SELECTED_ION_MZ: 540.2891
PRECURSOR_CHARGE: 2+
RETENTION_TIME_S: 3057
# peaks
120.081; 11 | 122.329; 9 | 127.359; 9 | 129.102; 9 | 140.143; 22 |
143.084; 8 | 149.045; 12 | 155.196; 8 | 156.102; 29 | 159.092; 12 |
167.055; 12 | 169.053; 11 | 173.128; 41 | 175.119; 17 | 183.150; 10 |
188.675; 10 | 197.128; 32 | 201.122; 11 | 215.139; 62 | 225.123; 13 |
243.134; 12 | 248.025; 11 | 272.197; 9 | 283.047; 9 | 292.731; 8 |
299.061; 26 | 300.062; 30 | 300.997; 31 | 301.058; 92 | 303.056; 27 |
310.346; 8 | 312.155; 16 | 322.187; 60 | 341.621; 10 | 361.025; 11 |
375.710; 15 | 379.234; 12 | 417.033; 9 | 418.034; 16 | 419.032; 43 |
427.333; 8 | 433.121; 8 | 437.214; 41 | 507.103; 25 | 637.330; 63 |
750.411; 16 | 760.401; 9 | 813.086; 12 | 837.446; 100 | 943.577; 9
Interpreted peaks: y1 +R = 175.119, y2 +F = 322.187, y3 +D = 437.214, y4 +K(lac) = 637.330, y5 +L = 750.411, y5^2+ = 375.710, y6 +S = 837.446, b2 +EL = 243.134, b2-H2O = 225.123, b3-H2O = 312.155, a2 = 215.139, imm. F = 120.081
Ranking: {"ELSLK(lac)DFR": 0.90}
PTMs: lactylation on K5
Molecular formula: C48H78N12O16
Precursor mass error: -2.1 ppm
Bond coverage: 6 of 7
Protein: thioredoxin-dependent peroxiredoxin (LOC113210309, A0A9C6U816)
Residues: 52-59
Order not fixed by the main ion series: E1-L2

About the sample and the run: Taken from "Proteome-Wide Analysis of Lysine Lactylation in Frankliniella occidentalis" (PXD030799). Material from Frankliniella sp. BIOUG14947-G11 was analysed. Experimental condition: material: whole insect; extract: anti-lactyllysine immunoaffinity enrichment. Cleavage enzyme: trypsin. Instrument = Q Exactive HF; fragmentation = HCD.